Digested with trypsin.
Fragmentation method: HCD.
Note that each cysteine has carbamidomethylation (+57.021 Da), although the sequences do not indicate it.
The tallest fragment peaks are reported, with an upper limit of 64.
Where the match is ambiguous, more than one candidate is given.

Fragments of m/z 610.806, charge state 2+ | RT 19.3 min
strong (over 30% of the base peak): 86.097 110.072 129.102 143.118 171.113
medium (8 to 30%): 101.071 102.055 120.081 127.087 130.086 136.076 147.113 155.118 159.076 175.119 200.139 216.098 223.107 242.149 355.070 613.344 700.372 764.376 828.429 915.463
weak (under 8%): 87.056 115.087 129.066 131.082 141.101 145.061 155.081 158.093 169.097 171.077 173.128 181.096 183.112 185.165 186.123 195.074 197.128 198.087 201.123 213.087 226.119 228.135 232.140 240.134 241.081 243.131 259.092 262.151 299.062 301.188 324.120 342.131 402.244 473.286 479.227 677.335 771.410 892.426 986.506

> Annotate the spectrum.
86.097: L/I immonium, 143.118: a2, 158.093: y1-NH3, 171.113: b2, 175.119: y1, 198.087: internal ASG-H2O, 216.098: internal ASG, 228.135: internal GLG, 232.140: y2, 242.149: b3, 402.244: y4, 473.286: y5, 613.344: y7-CH4SO, 677.335: y7, 700.372: y8-CH4SO, 764.376: y8, 771.410: y9-CH4SO, 828.429: y10-CH4SO, 892.426: y10, 915.463: y11-CH4SO, 986.506: y12-CH4SO

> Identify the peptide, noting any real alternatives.
GLASGASGM[Oxidation]AGLGR [99%]

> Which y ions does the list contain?
y1, y2, y4, y5, y7, y8 and y10.